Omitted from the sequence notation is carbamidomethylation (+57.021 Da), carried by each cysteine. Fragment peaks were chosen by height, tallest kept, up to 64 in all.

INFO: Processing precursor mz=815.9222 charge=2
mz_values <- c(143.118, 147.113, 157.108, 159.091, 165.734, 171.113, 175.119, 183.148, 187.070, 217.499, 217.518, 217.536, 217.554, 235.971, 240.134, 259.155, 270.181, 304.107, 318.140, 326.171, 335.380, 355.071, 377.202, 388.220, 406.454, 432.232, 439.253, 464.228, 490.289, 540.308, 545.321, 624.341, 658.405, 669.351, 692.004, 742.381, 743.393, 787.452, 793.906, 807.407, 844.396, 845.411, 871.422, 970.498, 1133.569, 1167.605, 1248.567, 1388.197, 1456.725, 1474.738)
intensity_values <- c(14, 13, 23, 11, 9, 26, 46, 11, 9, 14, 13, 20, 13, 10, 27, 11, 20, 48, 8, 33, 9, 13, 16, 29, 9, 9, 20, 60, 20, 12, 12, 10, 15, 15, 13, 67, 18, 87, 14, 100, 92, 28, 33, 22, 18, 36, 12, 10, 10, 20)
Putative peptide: RFQLLEGPPETMGR
ID confidence: 0.99
Modifications: none; Formula: C71H115N21O21S; Monoisotopic mass: 1629.8297 Da; Mass error: +0.1 ppm; Intensity explained: 43%; Bonds covered: 7 of 13; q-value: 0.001; Source protein: Rab GDP dissociation inhibitor alpha (GDI1, P21856); Measured neutral mass: 1629.830 Da
Labelled peaks: 157.108 -> y1-H2O+, 175.119 -> y1+, 187.070 -> EG internal, 432.232 -> b3+, 464.228 -> y4+, 545.321 -> b4+, 658.405 -> b5+, 787.452 -> b6+, 807.407 -> parent-NH3++, 844.396 -> y8+, 1167.605 -> b10+, 1456.725 -> b13+, 1474.738 -> y13+

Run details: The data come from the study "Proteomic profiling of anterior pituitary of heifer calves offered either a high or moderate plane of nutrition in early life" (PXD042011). The sample analysed here came from Bos taurus. Sample details: material: anterior pituitary; time: 21 weeks of age. Peptides were produced with trypsin as the protease. MS instrument: Q Exactive HF | fragmentation: HCD.